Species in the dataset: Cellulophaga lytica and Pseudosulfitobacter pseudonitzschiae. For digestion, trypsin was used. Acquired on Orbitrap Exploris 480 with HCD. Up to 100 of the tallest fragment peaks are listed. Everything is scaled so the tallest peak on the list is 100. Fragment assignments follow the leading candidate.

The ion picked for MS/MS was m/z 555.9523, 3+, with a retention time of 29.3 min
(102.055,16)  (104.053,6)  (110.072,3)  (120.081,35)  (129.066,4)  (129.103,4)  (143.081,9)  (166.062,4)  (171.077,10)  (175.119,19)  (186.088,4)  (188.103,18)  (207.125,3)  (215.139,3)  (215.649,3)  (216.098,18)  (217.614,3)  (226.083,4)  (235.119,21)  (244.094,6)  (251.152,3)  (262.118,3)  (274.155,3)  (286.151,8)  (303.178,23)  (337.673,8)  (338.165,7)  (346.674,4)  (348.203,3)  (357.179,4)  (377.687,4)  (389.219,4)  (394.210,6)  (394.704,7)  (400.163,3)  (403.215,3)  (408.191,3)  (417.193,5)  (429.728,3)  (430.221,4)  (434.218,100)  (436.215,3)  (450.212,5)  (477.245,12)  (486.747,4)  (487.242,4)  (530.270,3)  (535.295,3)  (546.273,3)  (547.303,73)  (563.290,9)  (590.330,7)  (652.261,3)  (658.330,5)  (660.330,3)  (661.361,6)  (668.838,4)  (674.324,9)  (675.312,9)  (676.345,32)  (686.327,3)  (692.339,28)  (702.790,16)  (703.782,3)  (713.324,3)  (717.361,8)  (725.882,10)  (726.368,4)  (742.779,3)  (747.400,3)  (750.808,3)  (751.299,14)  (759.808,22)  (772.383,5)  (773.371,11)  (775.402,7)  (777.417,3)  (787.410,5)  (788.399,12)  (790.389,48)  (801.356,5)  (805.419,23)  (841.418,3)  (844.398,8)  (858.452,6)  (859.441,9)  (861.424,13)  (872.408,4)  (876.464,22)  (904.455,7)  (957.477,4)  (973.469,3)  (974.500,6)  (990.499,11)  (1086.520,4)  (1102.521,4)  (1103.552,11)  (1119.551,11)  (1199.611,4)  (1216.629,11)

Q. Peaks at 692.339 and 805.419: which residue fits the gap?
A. A gap of 113.080 fits leucine or isoleucine (L/I), residue mass 113.084.

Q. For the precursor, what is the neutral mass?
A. The neutral mass is 1664.835 Da, from (m/z − 1.00728) × 3.

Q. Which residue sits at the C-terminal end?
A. Arginine [R].

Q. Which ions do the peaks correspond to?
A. 175.119 (y1 +R) | 303.178 (y2 +Q) | 434.218 (y3 +M) | 217.614 (y3^2+) | 547.303 (y4 +L) | 274.155 (y4^2+) | 676.345 (y5 +E) | 790.389 (y6 +N) | 861.424 (y7 +A) | 974.500 (y8 +L) | 1103.552 (y9 +E) | 1216.629 (y10 +I) | 725.882 (y12^2+ +PH) | 216.098 (b2 +NT) | 450.212 (b4 +PH) | 563.290 (b5 +I) | 692.339 (b6 +E) | 346.674 (b6^2+) | 805.419 (b7 +L) | 403.215 (b7^2+) | 876.464 (b8 +A) | 990.499 (b9 +N) | 1119.551 (b10 +E) | 286.151 (y2-17) | 417.193 (y3-17) | 530.270 (y4-17) | 658.330 (y5-18) | 772.383 (y6-18) | 773.371 (y6-17) | 844.398 (y7-17) | 957.477 (y8-17) | 1086.520 (y9-17) | 1199.611 (y10-17) | 668.838 (y11-17^2+) | 717.361 (y12-17^2+) | 546.273 (b5-17) | 674.324 (b6-18) | 675.312 (b6-17) | 337.673 (b6-18^2+) | 338.165 (b6-17^2+) | 787.410 (b7-18) | 788.399 (b7-17) | 394.210 (b7-18^2+) | 394.704 (b7-17^2+) | 858.452 (b8-18) | 859.441 (b8-17) | 429.728 (b8-18^2+) | 430.221 (b8-17^2+) | 973.469 (b9-17) | 486.747 (b9-18^2+) | 487.242 (b9-17^2+) | 1102.521 (b10-17) | 188.103 (a2) | 186.088 (internal AN) | 207.125 (internal PH-28) | 226.083 (internal NE-18) | 235.119 (internal PH) | 244.094 (internal NE) | 251.152 (internal HI) | 348.203 (internal PHI) | 357.179 (internal NEL) | 477.245 (internal PHIE) | 590.330 (internal PHIEL) | 102.055 (imm E) | 104.053 (imm M) | 110.072 (imm H)

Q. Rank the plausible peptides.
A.
#1 NTPHIELANELMQR 99%

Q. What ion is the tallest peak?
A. Assignment for m/z 434.218: y3, i.e. the last 3 residues (MQR), charge 1+.

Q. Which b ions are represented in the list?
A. b2, b4, b5, b6, b7, b8, b9 and b10.

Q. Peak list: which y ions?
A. y1, y2, y3, y4, y5, y6, y7, y8, y9, y10 and y12.